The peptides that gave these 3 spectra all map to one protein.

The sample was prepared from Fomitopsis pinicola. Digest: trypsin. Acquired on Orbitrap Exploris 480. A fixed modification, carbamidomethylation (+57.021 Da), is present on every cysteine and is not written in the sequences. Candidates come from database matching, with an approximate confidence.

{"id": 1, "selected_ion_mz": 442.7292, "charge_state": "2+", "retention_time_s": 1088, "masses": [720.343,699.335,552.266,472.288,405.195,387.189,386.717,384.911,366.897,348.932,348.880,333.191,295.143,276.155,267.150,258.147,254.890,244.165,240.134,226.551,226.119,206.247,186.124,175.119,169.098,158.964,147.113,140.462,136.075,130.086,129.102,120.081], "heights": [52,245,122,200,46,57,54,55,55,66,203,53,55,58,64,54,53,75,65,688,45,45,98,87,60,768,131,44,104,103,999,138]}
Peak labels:
147.113,y1
276.155,y2
405.195,y3
552.266,y4
699.335,y5
186.124,b2
333.191,b3
129.102,y1-H2O
130.086,y1-NH3
258.147,y2-H2O
387.189,y3-H2O
169.098,b2-NH3
120.081,immonium F
Proposed peptide: GKFFEEK 0.99

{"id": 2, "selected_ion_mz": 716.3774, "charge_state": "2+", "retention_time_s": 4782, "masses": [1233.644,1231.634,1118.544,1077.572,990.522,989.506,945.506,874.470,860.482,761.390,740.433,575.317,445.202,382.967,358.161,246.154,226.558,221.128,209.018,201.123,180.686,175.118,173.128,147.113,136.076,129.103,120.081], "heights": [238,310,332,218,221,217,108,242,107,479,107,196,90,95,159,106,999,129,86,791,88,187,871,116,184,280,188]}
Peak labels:
175.118,y1
246.154,y2
575.317,y5
761.390,y6
874.470,y7
989.506,y8
1118.544,y9
1231.634,y10
201.123,b2
445.202,y4-NH3
173.128,a2
358.161,int(IED)
Proposed peptide: TVIEDIWISEAR 0.99

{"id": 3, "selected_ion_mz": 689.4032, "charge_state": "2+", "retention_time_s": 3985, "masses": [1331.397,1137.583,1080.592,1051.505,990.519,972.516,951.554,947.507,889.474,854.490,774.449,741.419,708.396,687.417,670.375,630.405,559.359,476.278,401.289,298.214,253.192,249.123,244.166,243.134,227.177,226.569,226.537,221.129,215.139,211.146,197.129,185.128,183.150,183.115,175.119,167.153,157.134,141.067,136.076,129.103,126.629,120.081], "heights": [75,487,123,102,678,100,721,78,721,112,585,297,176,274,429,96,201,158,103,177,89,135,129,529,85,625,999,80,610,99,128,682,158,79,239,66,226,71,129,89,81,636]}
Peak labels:
244.166,y2
670.375,y6
741.419,y7
854.490,y8
951.554,y9
476.278,y9(2+)
1080.592,y10
185.128,b2
298.214,b3
129.103,y1-H2O
157.134,a2
Proposed peptide: IAIEPIAPSELPK 0.99
Likely interfering peptide: ELFTDSGAGTLIR (2+, m/z 690.36): y1 175.119, b2 243.134, y3 401.289, y5 559.359, y7 687.417, y8 774.449, y9 889.474, y10 990.519, y11 1137.583

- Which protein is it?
  Calnexin (FOMPIDRAFT_1040529, S8FQB4, Fomitopsis schrenkii).